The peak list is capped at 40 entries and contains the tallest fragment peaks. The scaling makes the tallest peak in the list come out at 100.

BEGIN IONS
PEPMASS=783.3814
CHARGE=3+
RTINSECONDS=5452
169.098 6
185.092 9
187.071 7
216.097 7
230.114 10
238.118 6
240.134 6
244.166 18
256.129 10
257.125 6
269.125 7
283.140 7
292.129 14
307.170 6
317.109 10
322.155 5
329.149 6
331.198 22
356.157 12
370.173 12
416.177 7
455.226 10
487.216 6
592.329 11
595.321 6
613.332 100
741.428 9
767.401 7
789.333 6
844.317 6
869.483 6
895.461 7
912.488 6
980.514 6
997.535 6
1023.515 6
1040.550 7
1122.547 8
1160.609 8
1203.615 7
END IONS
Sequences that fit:
1. ASQSVSNDVAWYQQK[Carbamyl]PGQSPK (35%)
2. something unlisted (65%)
Ion assignments: 185.092 is int. SP; 216.097 is int. SQ; 244.166 is y2; 257.125 is int. QQ; 269.125 is b3-H2O; 283.140 is int. PGQ; 292.129 is int. YQ; 307.170 is y6^2; 317.109 is int. SND; 329.149 is int. NDV; 331.198 is y3; 356.157 is b4-H2O; 370.173 is int. PGQS; 416.177 is int. VSND; 455.226 is b5-H2O; 595.321 is y6-H2O; 613.332 is y6; 767.401 is y7-NH3; 789.333 is b8; 895.461 is y8-NH3; 912.488 is y8; 1023.515 is y9-NH3; 1040.550 is y9; 1203.615 is y10

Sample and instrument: Digestion was done with trypsin. Acquired on Q Exactive HF with HCD.